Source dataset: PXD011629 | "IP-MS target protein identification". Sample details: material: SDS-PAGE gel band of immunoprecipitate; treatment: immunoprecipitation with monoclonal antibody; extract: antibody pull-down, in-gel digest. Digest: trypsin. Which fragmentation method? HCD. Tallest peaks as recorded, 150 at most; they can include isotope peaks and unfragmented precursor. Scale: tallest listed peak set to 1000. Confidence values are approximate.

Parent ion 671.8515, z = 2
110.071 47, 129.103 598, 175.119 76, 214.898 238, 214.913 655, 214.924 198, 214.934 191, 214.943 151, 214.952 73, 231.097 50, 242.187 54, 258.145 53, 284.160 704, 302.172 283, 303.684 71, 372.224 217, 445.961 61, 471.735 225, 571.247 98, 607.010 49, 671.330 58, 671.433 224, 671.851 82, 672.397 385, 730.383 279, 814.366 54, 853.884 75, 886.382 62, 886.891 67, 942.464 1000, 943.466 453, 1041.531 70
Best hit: TSLVPDSRDPQK, probability 90%
Chemical formula: C56H95N17O21
Calculated monoisotopic mass: 1341.6888 Da
Mass error: -0.3 ppm
Share of listed intensity explained: 59%
Cleavages seen: 4 of 11
Protein match: Arf-GAP domain and FG repeat-containing protein 2 (AGFG2, O95081)
Protein positions: 119-130
Protein's organism: Homo sapiens
Measured neutral mass: 1341.688 Da
Stretches of unproven order: T1-L3, P5-D6, S7-D9, P10-K12
Annotation:
y1-H2O: 129.103
y2-NH3: 258.145
b3-H2O: 284.160
b3: 302.172
y3: 372.224
y8²⁺: 471.735
int. PDSRD: 571.247
parent²⁺: 671.851
y6: 730.383
y8: 942.464
y8 13C: 943.466
y9: 1041.531